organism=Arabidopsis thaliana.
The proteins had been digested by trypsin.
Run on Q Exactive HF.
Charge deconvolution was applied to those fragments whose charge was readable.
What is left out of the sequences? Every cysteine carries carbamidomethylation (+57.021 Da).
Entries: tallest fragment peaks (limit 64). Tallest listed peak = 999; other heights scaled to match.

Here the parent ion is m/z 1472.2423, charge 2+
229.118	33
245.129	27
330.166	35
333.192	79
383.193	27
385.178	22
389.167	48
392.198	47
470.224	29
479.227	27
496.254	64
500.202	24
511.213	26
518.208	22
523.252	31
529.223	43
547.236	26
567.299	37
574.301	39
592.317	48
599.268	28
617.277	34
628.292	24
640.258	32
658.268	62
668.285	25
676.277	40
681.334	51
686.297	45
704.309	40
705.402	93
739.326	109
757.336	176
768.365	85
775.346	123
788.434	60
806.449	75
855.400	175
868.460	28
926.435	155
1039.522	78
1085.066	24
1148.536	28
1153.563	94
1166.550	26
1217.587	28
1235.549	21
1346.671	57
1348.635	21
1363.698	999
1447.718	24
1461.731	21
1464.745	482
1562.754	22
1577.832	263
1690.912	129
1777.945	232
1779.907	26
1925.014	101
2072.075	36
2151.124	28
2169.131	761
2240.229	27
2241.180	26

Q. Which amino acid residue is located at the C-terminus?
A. It is lysine (K).

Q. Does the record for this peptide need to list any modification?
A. No, none to report.

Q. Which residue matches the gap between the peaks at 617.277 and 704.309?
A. The gap amounts to 87.032; the matching residue is serine (S) at residue mass 87.032.

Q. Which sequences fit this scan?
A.
- VETATDSAPFFSLLTPLNLASSNAYWK (confident, 99%)

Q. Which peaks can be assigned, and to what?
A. 229.118 b2 | 245.129 PF internal | 330.166 b3 | 333.192 y2 | 383.193 b4-H2O | 389.167 TATD internal | 392.198 PFF internal | 479.227 y3-NH3 | 496.254 y3 | 592.317 PFFSL internal | 599.268 b6-H2O | 617.277 b6 | 681.334 y5 | 686.297 b7-H2O | 704.309 b7 | 757.336 b8-H2O | 768.365 y6 | 775.346 b8 | 855.400 y7 | 926.435 y8 | 1039.522 y9 | 1085.066 y19^2 | 1153.563 y10 | 1235.549 b12-H2O | 1346.671 y12-NH3 | 1348.635 b13-H2O | 1363.698 y12 | 1447.718 y13-NH3 | 1461.731 b14-H2O | 1464.745 y13 | 1577.832 y14 | 1690.912 y15 | 1777.945 y16 | 1925.014 y17 | 2072.075 y18 | 2151.124 y19-H2O | 2169.131 y19